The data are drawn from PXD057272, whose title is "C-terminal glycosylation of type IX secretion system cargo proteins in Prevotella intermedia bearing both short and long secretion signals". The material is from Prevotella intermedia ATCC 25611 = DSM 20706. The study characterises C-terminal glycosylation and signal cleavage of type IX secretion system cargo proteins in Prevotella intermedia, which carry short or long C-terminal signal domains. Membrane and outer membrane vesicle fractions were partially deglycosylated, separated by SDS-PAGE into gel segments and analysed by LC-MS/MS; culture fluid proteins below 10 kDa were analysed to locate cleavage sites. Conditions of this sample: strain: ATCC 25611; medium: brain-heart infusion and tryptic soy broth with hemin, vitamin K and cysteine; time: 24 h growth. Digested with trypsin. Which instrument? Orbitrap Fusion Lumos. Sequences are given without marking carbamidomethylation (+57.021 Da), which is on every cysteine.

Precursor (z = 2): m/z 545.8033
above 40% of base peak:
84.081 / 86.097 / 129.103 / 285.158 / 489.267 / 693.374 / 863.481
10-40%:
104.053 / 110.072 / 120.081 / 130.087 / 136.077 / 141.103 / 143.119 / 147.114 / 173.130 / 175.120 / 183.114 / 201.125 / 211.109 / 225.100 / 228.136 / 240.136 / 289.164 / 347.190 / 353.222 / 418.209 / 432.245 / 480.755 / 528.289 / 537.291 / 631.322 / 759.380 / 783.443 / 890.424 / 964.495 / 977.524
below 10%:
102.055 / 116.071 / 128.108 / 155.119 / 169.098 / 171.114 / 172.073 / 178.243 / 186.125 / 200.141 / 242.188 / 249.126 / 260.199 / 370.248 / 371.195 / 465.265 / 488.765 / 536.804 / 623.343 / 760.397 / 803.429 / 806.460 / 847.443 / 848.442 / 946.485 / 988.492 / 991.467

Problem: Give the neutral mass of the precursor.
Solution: The expression (m/z − 1.00728) × 2 evaluates to 1089.592 Da.

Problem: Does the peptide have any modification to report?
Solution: None.

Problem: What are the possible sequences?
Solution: {"LNGIFKENR": "confident, 99%"}

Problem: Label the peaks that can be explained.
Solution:
immonium K-NH3: 84.081
immonium L/I: 86.097
immonium E: 102.055
immonium F: 120.081
internal GI-CO: 143.119
internal GI: 171.114
internal NG: 172.073
y_1: 175.120
a_2: 200.141
b_2-NH3: 211.109
b_2: 228.136
b_3: 285.158
y_2: 289.164
y_5++: 347.190
y_3: 418.209
y_7++: 432.245
y_8-NH3++: 480.755
y_8++: 489.267
b_5-NH3: 528.289
prec-H2O++: 536.804
prec-NH3++: 537.291
y_5: 693.374
y_6: 806.460
y_7: 863.481
y_8: 977.524
Likely co-fragmented peptide: VTMQNLNDR, charge 2, m/z 545.77; its peaks: b_2 201.125, y_5 631.322, y_6 759.380, y_7 890.424, y_8 991.467